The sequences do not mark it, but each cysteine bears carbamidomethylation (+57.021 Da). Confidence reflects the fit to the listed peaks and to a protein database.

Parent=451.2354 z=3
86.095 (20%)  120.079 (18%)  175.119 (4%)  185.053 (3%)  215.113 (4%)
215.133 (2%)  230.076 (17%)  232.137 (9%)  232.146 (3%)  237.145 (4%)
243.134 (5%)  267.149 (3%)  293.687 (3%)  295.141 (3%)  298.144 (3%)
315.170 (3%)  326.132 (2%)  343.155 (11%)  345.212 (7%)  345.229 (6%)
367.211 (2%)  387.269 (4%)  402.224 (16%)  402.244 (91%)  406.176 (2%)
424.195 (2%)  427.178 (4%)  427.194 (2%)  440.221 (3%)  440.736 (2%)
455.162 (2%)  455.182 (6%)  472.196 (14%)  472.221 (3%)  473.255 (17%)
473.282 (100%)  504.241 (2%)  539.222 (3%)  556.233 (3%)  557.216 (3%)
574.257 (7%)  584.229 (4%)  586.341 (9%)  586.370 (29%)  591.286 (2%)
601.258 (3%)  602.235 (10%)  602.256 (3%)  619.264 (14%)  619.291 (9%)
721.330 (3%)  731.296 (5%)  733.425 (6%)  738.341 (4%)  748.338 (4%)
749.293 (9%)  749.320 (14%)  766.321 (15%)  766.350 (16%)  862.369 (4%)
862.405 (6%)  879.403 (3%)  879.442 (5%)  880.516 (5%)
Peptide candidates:
1) DNLEFFLAGIGR (99%)
Modified residues: none | Matched intensity: 72% | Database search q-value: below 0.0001 | Protein: Fatty acid synthase (FASN, P49327) | Position in protein: 791-802 | Species: Homo sapiens | Order not shown by the fragments: D1-N2
Peak identities: 86.095 -> Imm-L/I, 120.079 -> Imm-F, 175.119 -> y1, 215.113 -> y2-NH3, 230.076 -> b2, 232.137 -> y2, 237.145 -> y5^2, 243.134 -> internal LE, 267.149 -> internal FF-CO, 293.687 -> y6^2, 295.141 -> internal FF, 315.170 -> a3, 326.132 -> b3-NH3, 343.155 -> b3, 345.229 -> y3, 402.244 -> y4, 455.182 -> b4-NH3, 472.196 -> b4, 473.282 -> y5, 504.241 -> internal NLEF, 586.370 -> y6, 601.258 -> b5-H2O, 602.256 -> b5-NH3, 619.264 -> b5, 733.425 -> y7, 738.341 -> a6, 748.338 -> b6-H2O, 749.320 -> b6-NH3, 766.350 -> b6, 862.405 -> b7-NH3, 879.442 -> b7, 880.516 -> y8

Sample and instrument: Sample source (organism): Homo sapiens. Shotgun proteome profiling of a human induced pluripotent stem cell line using a long monolithic silica C18 column without prefractionation. Replicate injections were measured to build a protein database; no experimental comparison is designed. Sample conditions: material: induced pluripotent stem cells; strain: 32R1-P32. Protein digestion was performed with trypsin. The mass spectrometer used for acquisition was TripleTOF 5600.